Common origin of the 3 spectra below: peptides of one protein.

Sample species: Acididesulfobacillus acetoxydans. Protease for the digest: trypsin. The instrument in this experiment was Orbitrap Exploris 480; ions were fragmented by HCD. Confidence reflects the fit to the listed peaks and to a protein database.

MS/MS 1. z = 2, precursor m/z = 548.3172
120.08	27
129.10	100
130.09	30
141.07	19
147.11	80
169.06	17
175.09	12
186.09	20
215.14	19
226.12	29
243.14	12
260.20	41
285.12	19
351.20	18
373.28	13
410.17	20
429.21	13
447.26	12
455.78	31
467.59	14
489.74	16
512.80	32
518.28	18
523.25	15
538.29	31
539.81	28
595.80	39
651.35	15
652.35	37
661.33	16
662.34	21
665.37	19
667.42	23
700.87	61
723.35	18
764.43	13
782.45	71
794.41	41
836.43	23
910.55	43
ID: ANKDFFILK [very high]
Peak assignments: 147.11: y1, 260.20: y2, 373.28: y3, 667.42: y5, 782.45: y6, 910.55: y7, 455.78: y7(2+), 512.80: y8(2+), 186.09: b2, 429.21: b4, 723.35: b6, 129.10: y1-H2O, 130.09: y1-NH3, 764.43: y6-H2O, 447.26: y7-NH3(2+), 169.06: b2-NH3, 539.81: prec-NH3(2+), 410.17: internal-DFF, 120.08: Imm-F

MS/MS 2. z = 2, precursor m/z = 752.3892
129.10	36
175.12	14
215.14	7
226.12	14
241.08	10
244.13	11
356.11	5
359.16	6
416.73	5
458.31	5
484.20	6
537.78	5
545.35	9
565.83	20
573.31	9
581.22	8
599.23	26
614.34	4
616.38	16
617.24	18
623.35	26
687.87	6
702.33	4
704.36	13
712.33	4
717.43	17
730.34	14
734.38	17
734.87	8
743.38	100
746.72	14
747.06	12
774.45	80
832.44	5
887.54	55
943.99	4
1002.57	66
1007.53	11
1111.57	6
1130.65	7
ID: EEDKDLGTASGLLR [very high]
Peak assignments: 175.12: y1, 458.31: y4, 545.35: y5, 616.38: y6, 717.43: y7, 774.45: y8, 887.54: y9, 1002.57: y10, 1130.65: y11, 565.83: y11(2+), 623.35: y12(2+), 687.87: y13(2+), 617.24: b5, 730.34: b6, 614.34: y12-H2O(2+), 241.08: b2-H2O, 356.11: b3-H2O, 484.20: b4-H2O, 599.23: b5-H2O, 712.33: b6-H2O, 702.33: a6, 743.38: prec-H2O(2+), 244.13: internal-DK, 359.16: internal-DKD

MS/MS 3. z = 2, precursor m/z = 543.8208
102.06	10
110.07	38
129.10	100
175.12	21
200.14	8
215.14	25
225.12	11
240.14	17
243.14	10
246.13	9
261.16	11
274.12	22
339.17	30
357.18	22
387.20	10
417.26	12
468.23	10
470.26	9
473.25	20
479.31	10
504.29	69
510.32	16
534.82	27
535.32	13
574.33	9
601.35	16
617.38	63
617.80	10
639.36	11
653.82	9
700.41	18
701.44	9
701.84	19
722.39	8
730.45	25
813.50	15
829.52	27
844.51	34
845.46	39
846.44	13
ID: ELNLISGGKR [very high]
Peak assignments: 175.12: y1, 417.26: y4, 504.29: y5, 617.38: y6, 844.51: y8, 243.14: b2, 357.18: b3, 470.26: b4, 225.12: b2-H2O, 339.17: b3-H2O, 102.06: a1, 215.14: a2
Probably co-isolated: SWLVKPNSR (2+), giving 274.12: b2, 387.20: b3, 473.25: y4, 601.35: y5, 700.41: y6, 813.50: y7

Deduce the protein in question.
N-acetylmuramoyl-L-alanine amidase (DEACI_0841, A0A8S0W6V9).

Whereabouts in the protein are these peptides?
EEDKDLGTASGLLR (94-107), ELNLISGGKR (165-174), ANKDFFILK (178-186).

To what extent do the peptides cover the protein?
33 of 241 residues covered (14%).